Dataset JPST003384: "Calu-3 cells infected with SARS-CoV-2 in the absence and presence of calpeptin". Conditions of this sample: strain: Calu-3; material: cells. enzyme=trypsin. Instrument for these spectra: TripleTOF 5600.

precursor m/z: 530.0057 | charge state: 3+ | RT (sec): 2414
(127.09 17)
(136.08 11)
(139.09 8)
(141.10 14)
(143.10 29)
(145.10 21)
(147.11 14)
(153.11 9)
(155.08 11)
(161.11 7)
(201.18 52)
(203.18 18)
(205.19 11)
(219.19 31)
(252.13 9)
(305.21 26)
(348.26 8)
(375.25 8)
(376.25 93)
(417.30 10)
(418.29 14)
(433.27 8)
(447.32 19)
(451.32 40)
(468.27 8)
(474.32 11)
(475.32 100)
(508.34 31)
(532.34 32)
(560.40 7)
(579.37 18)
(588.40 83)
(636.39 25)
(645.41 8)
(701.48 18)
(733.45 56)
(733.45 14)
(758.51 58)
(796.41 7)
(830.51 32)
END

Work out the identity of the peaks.
451.32  y1
508.34  y2
579.37  y3
636.39  y4
733.45  y5
830.51  y6
376.25  b1
475.32  b2
588.40  b3
701.48  b4
758.51  b5
348.26  a1
447.32  a2
560.40  a3
127.09  internal GP-28
155.08  internal GP
252.13  internal GPP
305.21  whole tag

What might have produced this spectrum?
[iTRAQ8plex]-AVLLGPPGAGK[iTRAQ8plex]
Reliability: 99%

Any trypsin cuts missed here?
None were missed.

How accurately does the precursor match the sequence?
Theoretical m/z = 530.0063, thus error = -1.0 ppm.